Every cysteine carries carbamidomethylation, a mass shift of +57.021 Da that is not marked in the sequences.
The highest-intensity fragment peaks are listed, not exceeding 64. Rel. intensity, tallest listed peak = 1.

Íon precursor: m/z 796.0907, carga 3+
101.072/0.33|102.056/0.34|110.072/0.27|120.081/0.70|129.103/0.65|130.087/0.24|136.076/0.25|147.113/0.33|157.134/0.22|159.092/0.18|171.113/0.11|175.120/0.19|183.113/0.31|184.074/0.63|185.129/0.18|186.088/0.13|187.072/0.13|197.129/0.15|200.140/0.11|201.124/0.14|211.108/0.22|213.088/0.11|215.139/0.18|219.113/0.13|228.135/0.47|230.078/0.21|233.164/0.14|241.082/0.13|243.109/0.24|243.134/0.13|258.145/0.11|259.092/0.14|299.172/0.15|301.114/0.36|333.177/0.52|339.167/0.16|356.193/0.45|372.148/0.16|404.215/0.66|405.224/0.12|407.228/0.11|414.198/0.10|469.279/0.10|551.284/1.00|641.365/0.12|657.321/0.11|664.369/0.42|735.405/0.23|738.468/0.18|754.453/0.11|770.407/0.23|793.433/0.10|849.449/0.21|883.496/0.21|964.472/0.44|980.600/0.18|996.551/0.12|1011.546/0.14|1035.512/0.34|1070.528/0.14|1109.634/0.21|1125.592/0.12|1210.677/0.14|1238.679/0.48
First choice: LNQILRIEEELADNAIFAGEK
Posterior probability: 0.99
Could also be: none close
Modified residues: none; Chemical formula: C105H172N28O35; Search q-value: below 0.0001; Source protein: Enolase (emp-7, Q7RV85); Taxon: Neurospora crassa; Residues whose order the peaks leave open: L1-N2, L5-R6, I7-E8, G19-E20
Identified fragments: 551.284 = y5; 120.081 = imm. F; 404.215 = y4; 129.103 = y1-18; 333.177 = y3; 1238.679 = b10; 228.135 = b2; 356.193 = b3; 964.472 = y9; 664.369 = y6; 301.114 = internal ADN; 102.056 = imm. E; 1035.512 = y10; 101.072 = imm. Q; 147.113 = y1; 243.109 = internal NQ; 130.087 = y1-17; 735.405 = y7; 211.108 = b2-17; 157.134 = internal LA-28; 230.078 = internal DN; 849.449 = y8; 1109.634 = b9; 185.129 = internal LA; 980.600 = b8; 215.139 = internal IE-28; 738.468 = b6; 339.167 = b3-17; 299.172 = internal NAI; 1210.677 = a10; 259.092 = internal EE; 219.113 = internal FA; 186.088 = internal NA; 243.134 = internal IE; 187.072 = internal AD; 241.082 = internal EE-18; 258.145 = y2-18; 200.140 = a2; 414.198 = internal LADN; 469.279 = b4

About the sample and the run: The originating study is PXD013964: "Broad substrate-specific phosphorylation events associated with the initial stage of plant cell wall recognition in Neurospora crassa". The specimen is from Neurospora crassa. Recorded for this sample: strain: FGSC 2489; genotype: wild type; medium: Vogel's salts, pre-grown on 2% sucrose; treatment: D-galacturonic acid + L-rhamnose; dose: 1 mM each; time: 2 minute. The digesting enzyme was trypsin. Run on Q Exactive.